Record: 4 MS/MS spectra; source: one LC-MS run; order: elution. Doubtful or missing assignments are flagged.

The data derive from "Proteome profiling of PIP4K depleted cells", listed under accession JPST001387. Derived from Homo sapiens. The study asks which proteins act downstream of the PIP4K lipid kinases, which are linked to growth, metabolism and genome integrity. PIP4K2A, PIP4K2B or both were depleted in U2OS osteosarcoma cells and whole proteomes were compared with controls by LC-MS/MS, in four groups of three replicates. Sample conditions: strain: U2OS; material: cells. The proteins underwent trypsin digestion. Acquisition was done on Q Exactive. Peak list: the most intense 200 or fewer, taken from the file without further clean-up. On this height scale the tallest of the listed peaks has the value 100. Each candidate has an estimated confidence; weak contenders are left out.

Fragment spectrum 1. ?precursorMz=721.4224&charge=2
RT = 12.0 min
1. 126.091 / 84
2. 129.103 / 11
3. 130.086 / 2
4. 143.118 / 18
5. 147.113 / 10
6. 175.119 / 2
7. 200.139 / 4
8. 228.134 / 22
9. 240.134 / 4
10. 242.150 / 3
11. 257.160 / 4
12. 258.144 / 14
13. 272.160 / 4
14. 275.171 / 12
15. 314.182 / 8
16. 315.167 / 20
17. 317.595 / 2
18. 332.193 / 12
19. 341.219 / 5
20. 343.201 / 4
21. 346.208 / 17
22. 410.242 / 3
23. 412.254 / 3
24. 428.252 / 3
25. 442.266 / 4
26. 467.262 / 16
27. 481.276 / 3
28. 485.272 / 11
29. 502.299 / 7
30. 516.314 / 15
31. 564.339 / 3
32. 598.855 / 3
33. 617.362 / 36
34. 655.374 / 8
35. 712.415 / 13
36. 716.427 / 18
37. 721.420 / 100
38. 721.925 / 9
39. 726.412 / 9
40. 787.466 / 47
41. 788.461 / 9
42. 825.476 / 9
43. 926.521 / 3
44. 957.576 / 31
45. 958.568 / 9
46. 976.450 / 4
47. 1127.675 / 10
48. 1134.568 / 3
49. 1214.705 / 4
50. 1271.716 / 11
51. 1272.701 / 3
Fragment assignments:
129.10,y1-18
130.09,y1-17
147.11,y1
200.14,a2
228.13,b2
242.15,internal-AIG
272.16,internal-SLA
315.17,internal-GEK
346.21,y3
412.25,b4
428.25,internal-IGEK
598.86,y12-18^2
617.36,y6
712.42,precursor-18^2
716.43,y7
721.42,precursor^2
721.93,precursor^2 M+1
726.41,b7
825.48,b8
1214.71,y12
Plausible peptides: {"VQAIGEKVSLAQAK": "fair", "VQAIGEKVSLAAQK": "speculative"}
The order of two neighbouring residues is in doubt.

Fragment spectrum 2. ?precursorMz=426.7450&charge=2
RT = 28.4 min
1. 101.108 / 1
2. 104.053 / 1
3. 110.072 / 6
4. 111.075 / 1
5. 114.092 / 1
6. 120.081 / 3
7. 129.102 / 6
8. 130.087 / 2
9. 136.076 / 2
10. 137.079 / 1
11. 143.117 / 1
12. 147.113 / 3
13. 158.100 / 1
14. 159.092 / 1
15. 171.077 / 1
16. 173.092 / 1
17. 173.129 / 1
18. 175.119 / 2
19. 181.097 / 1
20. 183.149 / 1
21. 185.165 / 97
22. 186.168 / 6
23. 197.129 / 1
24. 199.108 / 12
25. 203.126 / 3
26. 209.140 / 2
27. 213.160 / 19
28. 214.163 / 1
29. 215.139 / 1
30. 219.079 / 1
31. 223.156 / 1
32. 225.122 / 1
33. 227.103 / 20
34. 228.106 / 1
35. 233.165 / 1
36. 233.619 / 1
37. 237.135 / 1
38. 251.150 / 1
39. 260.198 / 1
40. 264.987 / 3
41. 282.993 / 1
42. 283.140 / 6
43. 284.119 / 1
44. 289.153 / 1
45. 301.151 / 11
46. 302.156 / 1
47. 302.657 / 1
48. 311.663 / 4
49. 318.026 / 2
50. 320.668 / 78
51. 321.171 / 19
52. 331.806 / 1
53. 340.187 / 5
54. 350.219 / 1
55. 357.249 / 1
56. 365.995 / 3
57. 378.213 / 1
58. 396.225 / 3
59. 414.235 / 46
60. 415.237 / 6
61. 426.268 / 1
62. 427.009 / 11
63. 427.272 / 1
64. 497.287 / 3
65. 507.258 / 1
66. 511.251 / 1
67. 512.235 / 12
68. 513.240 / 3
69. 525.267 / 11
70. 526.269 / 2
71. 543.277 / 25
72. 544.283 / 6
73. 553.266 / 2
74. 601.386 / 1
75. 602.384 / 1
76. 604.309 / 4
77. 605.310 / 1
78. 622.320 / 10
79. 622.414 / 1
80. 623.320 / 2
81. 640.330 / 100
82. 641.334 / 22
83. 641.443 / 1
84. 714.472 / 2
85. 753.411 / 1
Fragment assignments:
101.11,Imm-K
129.10,y1-18
130.09,y1-17
147.11,y1
185.17,a2
186.17,a2 M+1
199.11,y4-17^2
213.16,b2
214.16,b2 M+1
227.10,internal-PE
228.11,internal-PE M+1
283.14,y3-18
301.15,y3
302.16,y3 M+1
311.66,y6-18^2
320.67,y6^2
321.17,y6^2 M+1
340.19,internal-IPE
396.23,y4-18
414.24,y4
415.24,y4 M+1
525.27,y5-18
526.27,y5-18 M+1
543.28,y5
544.28,y5 M+1
622.32,y6-18
623.32,y6-18 M+1
640.33,y6
641.33,y6 M+1
753.41,y7
Plausible peptides: {"VIPELN[Ammonia-loss]GK": "fair"}

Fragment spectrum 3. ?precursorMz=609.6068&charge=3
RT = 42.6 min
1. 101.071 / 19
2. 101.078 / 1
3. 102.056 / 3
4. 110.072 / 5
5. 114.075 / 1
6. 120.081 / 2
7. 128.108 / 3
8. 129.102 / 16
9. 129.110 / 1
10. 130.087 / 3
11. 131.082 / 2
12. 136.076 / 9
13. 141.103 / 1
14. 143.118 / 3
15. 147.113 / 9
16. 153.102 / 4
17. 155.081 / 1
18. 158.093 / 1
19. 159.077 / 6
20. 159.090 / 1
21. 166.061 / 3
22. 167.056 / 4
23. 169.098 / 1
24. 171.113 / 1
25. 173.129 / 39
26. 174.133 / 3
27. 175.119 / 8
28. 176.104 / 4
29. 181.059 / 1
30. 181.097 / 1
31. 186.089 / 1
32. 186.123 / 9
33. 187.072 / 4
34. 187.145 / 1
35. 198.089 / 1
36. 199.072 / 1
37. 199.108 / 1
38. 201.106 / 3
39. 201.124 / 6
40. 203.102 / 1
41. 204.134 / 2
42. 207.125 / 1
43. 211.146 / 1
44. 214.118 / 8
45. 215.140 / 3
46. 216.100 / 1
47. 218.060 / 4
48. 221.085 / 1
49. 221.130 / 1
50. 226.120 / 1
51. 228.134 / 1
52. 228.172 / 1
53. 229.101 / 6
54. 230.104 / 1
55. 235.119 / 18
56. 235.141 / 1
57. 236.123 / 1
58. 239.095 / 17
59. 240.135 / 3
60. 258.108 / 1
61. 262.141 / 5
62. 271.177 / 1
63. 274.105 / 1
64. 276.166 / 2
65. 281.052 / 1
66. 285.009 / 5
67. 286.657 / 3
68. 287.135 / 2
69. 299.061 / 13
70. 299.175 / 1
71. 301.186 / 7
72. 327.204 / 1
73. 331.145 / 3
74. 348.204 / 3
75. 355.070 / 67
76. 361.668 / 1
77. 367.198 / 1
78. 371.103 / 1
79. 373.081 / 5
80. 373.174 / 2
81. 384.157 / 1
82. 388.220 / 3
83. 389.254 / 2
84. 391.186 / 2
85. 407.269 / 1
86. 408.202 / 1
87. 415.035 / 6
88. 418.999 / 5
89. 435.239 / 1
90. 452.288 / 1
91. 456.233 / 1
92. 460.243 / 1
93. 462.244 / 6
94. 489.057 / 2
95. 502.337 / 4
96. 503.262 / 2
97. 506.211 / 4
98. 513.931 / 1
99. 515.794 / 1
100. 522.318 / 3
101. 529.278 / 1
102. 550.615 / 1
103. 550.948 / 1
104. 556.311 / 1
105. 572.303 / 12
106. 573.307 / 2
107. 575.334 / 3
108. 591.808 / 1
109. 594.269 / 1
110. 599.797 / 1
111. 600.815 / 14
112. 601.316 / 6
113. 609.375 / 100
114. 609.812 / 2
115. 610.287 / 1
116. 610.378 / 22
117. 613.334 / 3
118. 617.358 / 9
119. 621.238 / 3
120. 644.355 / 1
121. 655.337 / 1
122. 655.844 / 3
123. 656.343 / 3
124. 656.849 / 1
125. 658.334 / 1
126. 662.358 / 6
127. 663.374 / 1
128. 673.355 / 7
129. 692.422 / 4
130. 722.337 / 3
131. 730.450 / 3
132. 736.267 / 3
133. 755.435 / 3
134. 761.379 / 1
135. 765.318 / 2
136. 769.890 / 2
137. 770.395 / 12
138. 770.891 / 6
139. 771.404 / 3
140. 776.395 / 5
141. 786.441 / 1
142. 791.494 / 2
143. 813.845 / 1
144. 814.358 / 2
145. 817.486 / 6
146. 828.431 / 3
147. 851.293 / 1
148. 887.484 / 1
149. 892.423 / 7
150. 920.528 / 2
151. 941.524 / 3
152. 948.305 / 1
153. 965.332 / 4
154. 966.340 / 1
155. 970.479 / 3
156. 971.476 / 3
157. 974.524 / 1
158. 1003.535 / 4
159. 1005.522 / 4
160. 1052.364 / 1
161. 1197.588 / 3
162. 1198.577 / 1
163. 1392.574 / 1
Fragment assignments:
102.06,Imm-E
110.07,Imm-H
129.10,y1-18
130.09,y1-17
147.11,y1
173.13,a2
174.13,a2 M+1
201.12,b2
262.14,y2
373.17,y3-18
388.22,b7^2
391.19,y3
435.24,b4
506.21,y4
621.24,y5
644.36,b6-18
662.36,b6
736.27,y6
765.32,y13^2
813.85,y14^2
851.29,y7
948.31,y8-17
965.33,y8
966.34,y8 M+1
1052.36,y9
1392.57,y12
Plausible peptides: {"SIPHINLSNDDDDEDK": "firm"}
Precursor error: +1.1 ppm
Intensity explained: 17%

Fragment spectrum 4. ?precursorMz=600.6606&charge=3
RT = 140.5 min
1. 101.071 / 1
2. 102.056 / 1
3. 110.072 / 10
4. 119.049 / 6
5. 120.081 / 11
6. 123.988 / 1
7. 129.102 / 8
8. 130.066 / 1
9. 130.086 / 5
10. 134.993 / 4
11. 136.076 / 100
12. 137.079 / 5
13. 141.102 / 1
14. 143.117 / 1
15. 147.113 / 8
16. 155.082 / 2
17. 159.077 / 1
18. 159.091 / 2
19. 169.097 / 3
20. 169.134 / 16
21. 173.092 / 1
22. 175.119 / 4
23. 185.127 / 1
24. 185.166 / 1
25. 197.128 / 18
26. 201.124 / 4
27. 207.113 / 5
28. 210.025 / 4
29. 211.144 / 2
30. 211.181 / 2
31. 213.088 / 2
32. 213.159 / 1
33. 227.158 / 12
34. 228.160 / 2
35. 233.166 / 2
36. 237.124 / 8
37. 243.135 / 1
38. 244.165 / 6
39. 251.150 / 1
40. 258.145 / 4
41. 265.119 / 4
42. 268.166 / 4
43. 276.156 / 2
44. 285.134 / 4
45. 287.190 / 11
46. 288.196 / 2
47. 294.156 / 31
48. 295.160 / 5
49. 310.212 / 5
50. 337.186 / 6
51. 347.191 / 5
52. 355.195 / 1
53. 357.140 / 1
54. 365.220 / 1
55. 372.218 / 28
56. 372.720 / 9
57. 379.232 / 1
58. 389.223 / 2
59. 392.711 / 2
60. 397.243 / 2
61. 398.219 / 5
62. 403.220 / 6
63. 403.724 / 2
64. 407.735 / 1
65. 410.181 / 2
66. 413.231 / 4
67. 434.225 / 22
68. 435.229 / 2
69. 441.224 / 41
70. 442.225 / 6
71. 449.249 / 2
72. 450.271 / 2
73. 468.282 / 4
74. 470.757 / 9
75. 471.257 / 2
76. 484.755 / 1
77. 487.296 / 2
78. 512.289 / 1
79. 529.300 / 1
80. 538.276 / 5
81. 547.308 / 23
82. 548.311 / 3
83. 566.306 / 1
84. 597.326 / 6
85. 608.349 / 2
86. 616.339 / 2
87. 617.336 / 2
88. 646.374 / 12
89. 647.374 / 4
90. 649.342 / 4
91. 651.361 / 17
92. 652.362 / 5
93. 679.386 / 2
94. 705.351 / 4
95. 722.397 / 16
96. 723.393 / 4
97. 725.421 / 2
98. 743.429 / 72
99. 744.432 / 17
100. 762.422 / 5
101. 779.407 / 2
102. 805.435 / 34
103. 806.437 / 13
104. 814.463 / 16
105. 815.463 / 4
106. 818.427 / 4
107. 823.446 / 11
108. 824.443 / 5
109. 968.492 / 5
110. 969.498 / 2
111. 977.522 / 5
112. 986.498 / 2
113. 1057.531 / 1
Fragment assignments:
102.06,Imm-E
110.07,Imm-H
120.08,Imm-F
129.10,a1
130.07,y2-17^2
130.09,y1-17
136.08,Imm-Y
137.08,Imm-Y M+1
141.10,internal-AP-28
147.11,y1
155.08,internal-AT-18
159.08,internal-SA
169.10,internal-AP
169.13,internal-PV-28
173.09,internal-AT
185.13,internal-LA
185.17,internal-VI-28
197.13,internal-PV
201.12,internal-IS
211.14,internal-PL
213.16,internal-VI
237.12,internal-TY-28
258.15,y2-18
265.12,internal-TY
268.17,internal-APV
276.16,y2
285.13,internal-HF
294.16,b2
295.16,b2 M+1
310.21,internal-PVI
347.19,y3
372.22,y7^2
372.72,y7^2 M+1
397.24,internal-PVIS
403.22,b7-18^2
403.72,b7-18^2 M+1
407.74,y8^2
413.23,a3
434.23,y4
435.23,y4 M+1
441.22,b3
442.23,b3 M+1
468.28,internal-PVISA
484.76,b8-18^2
529.30,y5-18
538.28,b4
547.31,y5
548.31,y5 M+1
566.31,y11-18^2
597.33,internal-PVISAE
646.37,y6
647.37,y6 M+1
651.36,b5
652.36,b5 M+1
722.40,b6
725.42,y7-18
743.43,y7
744.43,y7 M+1
805.44,b7-18
806.44,b7-18 M+1
814.46,y8
815.46,y8 M+1
818.43,b15-18^2
823.45,b7
824.44,b7 M+1
968.49,b8-18
969.50,b8-18 M+1
977.52,y9
986.50,b8
1057.53,b9
Plausible peptides: {"[Carbamyl]-IHFPLATYAPVISAEK": "good"}
Precursor error: -1.0 ppm
Intensity explained: 84%